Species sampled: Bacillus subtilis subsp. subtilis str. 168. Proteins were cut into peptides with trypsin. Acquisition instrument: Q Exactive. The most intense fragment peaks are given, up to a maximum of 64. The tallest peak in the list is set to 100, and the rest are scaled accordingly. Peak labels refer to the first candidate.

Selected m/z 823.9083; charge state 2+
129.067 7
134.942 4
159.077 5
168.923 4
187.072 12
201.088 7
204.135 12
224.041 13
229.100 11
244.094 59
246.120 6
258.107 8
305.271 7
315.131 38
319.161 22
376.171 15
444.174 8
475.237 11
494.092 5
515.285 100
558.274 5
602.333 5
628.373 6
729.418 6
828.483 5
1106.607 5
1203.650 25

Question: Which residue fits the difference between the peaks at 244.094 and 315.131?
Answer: That is a gap of 71.037, so it matches alanine (A) (residue mass 71.037).

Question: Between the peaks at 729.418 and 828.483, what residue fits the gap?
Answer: For a gap of 99.065, the match is valine (V), with residue mass 99.068.

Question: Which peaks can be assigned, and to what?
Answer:
* 204.135 = y2
* 319.161 = y3
* 515.285 = y5
* 628.373 = y6
* 729.418 = y7
* 828.483 = y8
* 1106.607 = y10
* 1203.650 = y11
* 602.333 = y11++
* 187.072 = b2
* 244.094 = b3
* 315.131 = b4
* 444.174 = b5
* 159.077 = a2
* 129.067 = internal-AG
* 201.088 = internal-AE
* 229.100 = internal-PM
* 376.171 = internal-PMF
* 475.237 = internal-PMFV

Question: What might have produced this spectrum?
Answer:
  DAGAEPMFVTIPVN[+0.9840]GK	almost certain, 98%

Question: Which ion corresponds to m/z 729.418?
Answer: The peak at m/z 729.418 belongs to y7, i.e. the last 7 residues (TIPVNGK), charge 1+.

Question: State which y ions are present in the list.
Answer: y2, y3, y5, y6, y7, y8, y10 and y11.

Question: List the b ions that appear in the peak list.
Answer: b2, b3, b4 and b5.

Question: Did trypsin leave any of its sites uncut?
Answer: No, none.